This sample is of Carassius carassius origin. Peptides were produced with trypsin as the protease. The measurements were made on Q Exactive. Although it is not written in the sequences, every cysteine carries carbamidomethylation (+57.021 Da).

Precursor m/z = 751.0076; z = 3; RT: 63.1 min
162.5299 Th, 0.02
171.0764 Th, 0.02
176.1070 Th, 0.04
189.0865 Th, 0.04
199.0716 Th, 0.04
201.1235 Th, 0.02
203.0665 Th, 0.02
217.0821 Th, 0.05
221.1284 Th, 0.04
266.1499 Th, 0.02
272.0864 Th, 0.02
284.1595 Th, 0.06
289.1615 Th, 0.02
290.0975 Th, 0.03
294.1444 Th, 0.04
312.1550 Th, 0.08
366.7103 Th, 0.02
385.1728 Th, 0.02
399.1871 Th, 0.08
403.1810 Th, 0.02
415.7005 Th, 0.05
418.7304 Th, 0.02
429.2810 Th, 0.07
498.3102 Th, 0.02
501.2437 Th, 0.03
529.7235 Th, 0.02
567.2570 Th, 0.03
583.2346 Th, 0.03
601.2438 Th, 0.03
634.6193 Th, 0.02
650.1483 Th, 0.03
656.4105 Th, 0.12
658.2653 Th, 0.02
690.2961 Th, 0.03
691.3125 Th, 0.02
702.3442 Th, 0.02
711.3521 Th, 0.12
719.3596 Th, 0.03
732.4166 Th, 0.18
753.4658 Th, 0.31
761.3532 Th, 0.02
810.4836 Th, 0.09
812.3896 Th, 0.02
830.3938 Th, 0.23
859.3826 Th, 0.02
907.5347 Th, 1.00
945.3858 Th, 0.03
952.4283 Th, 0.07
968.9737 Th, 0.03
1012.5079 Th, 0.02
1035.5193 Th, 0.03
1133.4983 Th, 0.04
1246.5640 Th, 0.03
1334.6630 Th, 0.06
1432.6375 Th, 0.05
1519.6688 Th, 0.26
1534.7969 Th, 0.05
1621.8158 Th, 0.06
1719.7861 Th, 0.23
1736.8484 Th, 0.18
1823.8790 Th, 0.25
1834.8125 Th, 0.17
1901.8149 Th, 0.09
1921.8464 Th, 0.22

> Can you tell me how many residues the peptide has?
Its length is 21 residues.

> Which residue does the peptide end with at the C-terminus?
Lysine, K.

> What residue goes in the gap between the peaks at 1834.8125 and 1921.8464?
The interval measures 87.0339 and matches serine (S), residue mass 87.0320.

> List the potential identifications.
ESISDSLSGELSTDPHS(ph)PKGK, 99%

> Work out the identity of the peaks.
1519.6688  y(14)
1823.8790  y(18)-H3PO4
830.3938  y(7)
1719.7861  y(16)
1921.8464  y(18)
1736.8484  y(17)-H3PO4
732.4166  y(7)-H3PO4
1834.8125  y(17)
711.3521  y(14)-H3PO4++
1901.8149  b(18)-H2O
312.1550  b(3)-H2O
399.1871  b(4)-H2O
429.2810  y(4)
952.4283  y(18)-H2O++
1621.8158  y(16)-H3PO4
1334.6630  y(13)-H3PO4
1432.6375  y(13)
217.0821  b(2)
1534.7969  y(15)-H3PO4
415.7005  y(7)++
199.0716  b(2)-H2O
189.0865  a(2)
1133.4983  y(10)
601.2438  b(6)-H2O
1035.5193  y(10)-H3PO4
290.0975  internal-SDS
567.2570  y(10)++
968.9737  y(19)-H3PO4++
1246.5640  y(11)
1012.5079  y(20)-H3PO4++
498.3102  y(5)-H3PO4
812.3896  y(7)-H2O
201.1235  internal-SI
366.7103  y(7)-H3PO4++
203.0665  internal-SD
272.0864  internal-SDS-H2O
403.1810  internal-SISD

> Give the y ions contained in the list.
y4, y7, y10, y11, y13, y14, y16, y17 and y18.

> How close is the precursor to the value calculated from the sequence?
Theoretical m/z = 751.0090, thus error = -1.9 ppm.

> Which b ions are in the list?
b2.

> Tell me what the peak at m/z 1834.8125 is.
m/z 1834.8125 is identified as y(17), representing the last 17 residues (DSLSGELSTDPHSPKGK), charge 1+.